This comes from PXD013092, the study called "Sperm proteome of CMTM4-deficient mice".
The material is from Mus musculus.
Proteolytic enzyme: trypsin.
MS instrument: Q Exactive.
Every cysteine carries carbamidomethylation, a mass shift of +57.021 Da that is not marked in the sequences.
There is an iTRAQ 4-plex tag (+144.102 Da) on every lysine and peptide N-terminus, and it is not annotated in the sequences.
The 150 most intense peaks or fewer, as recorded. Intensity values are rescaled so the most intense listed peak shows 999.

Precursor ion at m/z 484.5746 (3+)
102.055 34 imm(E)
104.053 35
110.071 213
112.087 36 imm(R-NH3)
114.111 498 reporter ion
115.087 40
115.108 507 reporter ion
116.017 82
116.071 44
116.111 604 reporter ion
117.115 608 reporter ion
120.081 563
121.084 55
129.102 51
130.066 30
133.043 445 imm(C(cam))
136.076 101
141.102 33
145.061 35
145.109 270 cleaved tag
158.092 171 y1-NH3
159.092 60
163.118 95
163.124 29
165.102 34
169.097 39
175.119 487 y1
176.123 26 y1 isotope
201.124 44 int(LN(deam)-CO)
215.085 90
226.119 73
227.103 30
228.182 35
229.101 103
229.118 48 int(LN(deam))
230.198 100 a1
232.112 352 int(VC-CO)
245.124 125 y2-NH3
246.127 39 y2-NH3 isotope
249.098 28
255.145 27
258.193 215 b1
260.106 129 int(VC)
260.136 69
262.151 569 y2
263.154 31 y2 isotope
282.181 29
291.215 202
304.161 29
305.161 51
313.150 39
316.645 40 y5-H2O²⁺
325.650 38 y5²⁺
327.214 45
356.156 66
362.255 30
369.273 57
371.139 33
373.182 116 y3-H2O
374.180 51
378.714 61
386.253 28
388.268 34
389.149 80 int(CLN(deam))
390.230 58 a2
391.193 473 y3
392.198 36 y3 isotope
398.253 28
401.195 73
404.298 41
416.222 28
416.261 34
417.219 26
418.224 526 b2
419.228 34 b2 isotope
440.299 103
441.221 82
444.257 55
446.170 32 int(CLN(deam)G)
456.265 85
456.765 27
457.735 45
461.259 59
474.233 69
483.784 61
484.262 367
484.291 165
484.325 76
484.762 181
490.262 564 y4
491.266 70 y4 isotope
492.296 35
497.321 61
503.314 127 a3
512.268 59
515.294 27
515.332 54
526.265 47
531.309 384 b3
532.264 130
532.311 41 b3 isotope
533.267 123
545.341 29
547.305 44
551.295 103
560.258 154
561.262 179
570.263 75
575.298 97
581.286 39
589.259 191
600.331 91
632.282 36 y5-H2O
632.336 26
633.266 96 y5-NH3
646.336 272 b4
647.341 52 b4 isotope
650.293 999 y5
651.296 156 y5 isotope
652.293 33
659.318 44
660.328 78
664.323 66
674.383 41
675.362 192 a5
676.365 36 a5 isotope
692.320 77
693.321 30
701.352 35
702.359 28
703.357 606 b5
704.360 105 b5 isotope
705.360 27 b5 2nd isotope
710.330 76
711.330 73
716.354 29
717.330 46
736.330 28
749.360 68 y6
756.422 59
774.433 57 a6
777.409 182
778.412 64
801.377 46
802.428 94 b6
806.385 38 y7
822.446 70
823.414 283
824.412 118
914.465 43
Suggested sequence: ICLN(deam)GVCVESR
Confidence in the match: confident
Competing matches: none
Calculated monoisotopic mass: 1450.7030 Da | Mass error: -0.7 ppm | Intensity explained: 59% | Backbone bonds with an ion: 10 of 10 | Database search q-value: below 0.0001 | Neutral mass: 1450.702 Da